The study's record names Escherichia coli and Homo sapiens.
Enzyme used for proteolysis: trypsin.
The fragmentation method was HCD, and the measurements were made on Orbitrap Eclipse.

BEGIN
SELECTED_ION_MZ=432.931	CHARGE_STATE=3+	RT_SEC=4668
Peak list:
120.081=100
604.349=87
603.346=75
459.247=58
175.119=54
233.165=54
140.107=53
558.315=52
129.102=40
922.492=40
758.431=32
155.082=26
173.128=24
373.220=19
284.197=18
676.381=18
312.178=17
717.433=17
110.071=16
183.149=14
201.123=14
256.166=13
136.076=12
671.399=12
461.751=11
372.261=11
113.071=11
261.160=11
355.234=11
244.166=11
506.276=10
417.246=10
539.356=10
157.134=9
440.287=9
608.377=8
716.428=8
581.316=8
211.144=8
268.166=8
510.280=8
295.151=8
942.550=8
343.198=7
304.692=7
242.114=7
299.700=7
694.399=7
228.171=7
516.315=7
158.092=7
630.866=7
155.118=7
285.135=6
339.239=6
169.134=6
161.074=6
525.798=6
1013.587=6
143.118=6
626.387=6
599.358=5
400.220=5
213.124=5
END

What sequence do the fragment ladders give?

The precursor ion (m/z 432.931, charge 3+) has a neutral mass of 1295.771 Da.

From a start of water plus a proton (19.018), the y ions read from the C-terminal end:
y1 175.119: +156.101 = R
y2 312.178: +137.059 = H
y3 459.247: +147.069 = F
y4 558.315: +99.068 = V
y5 671.399: +113.084 = L/I
y6 758.431: +87.032 = S
y(n) 942.550: +184.119 = possibly A + L/I (order not shown)
y(n) 1013.587: +71.037 = A
MH+ exceeds the last y ion by 283.19, corresponding to a gap (residues unknown)

b ions: N-terminus first, starting mass one proton (1.007):
b(n) 284.197: +283.190 = a gap (residues unknown)
b(n) 355.234: +71.037 = A
b(n) 539.356: +184.122 = possibly A + L/I (order not shown)
b(n) 626.387: +87.031 = S

That gives {283.190}A{184.122}SLVFHR; these steps do not settle the rest. Any L could be I.

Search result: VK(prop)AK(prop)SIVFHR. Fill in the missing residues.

The gap of 283.190 is VK(prop), calculated 283.190.
The gap of 184.122 is K(prop), calculated 184.121.
Its calculated mass is 1295.771 Da, and the precursor gives 1295.771.

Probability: 85%
Peak labels:
120.081 → F immonium
459.247 → y3
175.119 → y1
558.315 → y4
758.431 → y6
284.197 → b2
312.178 → y2
110.071 → H immonium
671.399 → y5
355.234 → b3
539.356 → b4
440.287 → int. K(prop)AK(prop)
608.377 → b5-H2O
295.151 → y2-NH3
942.550 → y7
343.198 → int. AK(prop)S
304.692 → b5-H2O²⁺
158.092 → y1-NH3
1013.587 → y8
626.387 → b5
599.358 → y9²⁺